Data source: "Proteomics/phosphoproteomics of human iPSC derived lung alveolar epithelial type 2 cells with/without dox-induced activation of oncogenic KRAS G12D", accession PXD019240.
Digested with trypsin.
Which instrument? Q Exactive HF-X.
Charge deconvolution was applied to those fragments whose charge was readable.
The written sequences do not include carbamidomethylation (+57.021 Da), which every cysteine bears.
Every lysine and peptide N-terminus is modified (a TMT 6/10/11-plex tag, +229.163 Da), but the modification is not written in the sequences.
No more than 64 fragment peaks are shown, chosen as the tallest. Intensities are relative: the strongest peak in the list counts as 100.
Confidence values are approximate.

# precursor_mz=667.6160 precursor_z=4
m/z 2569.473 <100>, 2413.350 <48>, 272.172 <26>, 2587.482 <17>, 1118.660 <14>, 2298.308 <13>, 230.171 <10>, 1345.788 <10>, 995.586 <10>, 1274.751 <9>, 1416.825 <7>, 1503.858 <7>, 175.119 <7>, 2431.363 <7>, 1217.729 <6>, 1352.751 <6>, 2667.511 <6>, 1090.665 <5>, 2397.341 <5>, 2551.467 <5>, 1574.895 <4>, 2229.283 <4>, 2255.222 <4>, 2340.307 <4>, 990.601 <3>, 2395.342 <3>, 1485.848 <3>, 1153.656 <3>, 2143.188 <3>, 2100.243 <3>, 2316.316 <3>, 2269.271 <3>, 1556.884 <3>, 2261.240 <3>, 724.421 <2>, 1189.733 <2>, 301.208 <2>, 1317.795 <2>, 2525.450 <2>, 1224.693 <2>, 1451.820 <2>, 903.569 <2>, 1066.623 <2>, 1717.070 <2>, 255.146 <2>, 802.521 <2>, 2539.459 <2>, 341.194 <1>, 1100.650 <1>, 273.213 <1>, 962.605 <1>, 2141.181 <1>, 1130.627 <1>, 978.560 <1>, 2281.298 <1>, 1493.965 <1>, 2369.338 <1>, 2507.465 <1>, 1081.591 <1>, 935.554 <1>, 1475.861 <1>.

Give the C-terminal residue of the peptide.
Arginine, R.

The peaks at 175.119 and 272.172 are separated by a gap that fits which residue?
The interval measures 97.053 and matches proline (P), residue mass 97.053.

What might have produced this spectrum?
- ASGKTSQVGAASAPAKES(ph)PR | 99%

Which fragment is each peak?
175.119 y1
272.172 y2
301.208 b1
802.521 b4
903.569 b5
990.601 b6
1118.660 b7
1217.729 b8
1274.751 b9
1345.788 b10
1416.825 b11
1503.858 b12
1574.895 b13
2100.243 b16
2229.283 b17
255.146 y2-NH3
341.194 y3-H3PO4
995.586 y7-H3PO4
1066.623 y8-H3PO4
1153.656 y9-H3PO4
1224.693 y10-H3PO4
1352.751 y12-H3PO4
1451.820 y13-H3PO4
2269.271 y19-H3PO4
1100.650 b7-H2O
1485.848 b12-H2O
1556.884 b13-H2O
2298.308 b18-H3PO4
2395.342 b19-H3PO4
273.213 a1
962.605 a6
1090.665 a7
1189.733 a8
1317.795 a10
1475.861 a12
230.171 cleaved tag

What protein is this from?
Treacle protein (TCOF1, Q13428), residues 364 to 383.

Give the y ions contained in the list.
y1 and y2.